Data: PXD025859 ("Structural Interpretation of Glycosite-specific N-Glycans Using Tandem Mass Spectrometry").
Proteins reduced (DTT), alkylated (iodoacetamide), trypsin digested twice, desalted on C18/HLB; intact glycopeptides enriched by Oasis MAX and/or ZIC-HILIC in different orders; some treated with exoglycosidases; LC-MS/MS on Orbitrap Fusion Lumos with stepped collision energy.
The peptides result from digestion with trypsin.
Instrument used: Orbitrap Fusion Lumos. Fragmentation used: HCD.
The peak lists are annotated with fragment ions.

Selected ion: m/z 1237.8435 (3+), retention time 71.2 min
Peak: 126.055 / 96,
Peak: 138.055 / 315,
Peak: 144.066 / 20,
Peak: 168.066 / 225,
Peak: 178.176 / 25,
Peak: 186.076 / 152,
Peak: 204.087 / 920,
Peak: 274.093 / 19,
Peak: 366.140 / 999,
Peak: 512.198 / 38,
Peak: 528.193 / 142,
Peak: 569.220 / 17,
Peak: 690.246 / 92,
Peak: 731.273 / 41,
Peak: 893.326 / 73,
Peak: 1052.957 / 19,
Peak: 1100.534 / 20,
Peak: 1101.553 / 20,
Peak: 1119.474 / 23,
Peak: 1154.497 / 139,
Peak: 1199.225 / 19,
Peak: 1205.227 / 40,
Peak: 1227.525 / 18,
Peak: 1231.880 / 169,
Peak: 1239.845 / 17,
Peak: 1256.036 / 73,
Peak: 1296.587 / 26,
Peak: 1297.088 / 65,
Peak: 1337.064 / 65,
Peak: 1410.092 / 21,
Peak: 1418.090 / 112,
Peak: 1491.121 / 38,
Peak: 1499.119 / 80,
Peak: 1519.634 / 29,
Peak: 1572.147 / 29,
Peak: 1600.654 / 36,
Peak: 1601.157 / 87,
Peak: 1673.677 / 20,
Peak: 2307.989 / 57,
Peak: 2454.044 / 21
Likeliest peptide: none found